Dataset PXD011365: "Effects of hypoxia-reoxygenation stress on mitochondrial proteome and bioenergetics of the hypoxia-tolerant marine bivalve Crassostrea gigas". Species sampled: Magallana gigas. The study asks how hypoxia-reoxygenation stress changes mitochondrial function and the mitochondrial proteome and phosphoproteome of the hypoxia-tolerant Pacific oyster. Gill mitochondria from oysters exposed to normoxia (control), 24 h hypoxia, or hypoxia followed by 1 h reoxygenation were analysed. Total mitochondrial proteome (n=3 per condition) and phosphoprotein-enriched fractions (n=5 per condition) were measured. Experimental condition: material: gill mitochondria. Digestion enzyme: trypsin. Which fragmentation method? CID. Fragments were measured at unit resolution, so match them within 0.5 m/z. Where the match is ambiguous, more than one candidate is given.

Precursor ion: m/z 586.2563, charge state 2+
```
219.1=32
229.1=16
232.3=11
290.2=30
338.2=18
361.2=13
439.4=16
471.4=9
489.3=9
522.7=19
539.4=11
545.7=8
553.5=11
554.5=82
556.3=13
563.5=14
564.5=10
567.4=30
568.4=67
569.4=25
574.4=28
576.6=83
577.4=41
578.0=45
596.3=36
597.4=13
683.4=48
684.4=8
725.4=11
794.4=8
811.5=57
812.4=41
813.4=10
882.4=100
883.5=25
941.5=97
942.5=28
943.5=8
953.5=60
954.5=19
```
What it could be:
1. M[Oxidation]AAAQDETYR 99%
Modified residues: oxidation on M1
Formula: C47H74N14O19S
Theoretical neutral mass: 1170.4975 Da
Explained intensity: 44%
Bonds covered: 7 of 9
Measured neutral mass: 1170.498 Da
Order not fixed by the main ion series: M1-A2, Y9-R10
Labelled peaks:
m/z 882.4: y7
m/z 568.4: y4
m/z 953.5: y8
m/z 811.5: y6
m/z 683.4: y5
m/z 219.1: b2
m/z 290.2: b3
m/z 569.4: y4 isotope
m/z 883.5: y7 isotope
m/z 954.5: y8 isotope
m/z 338.2: y2
m/z 439.4: y3
m/z 361.2: b4
m/z 489.3: b5
m/z 794.4: y6-NH3
m/z 684.4: y5 isotope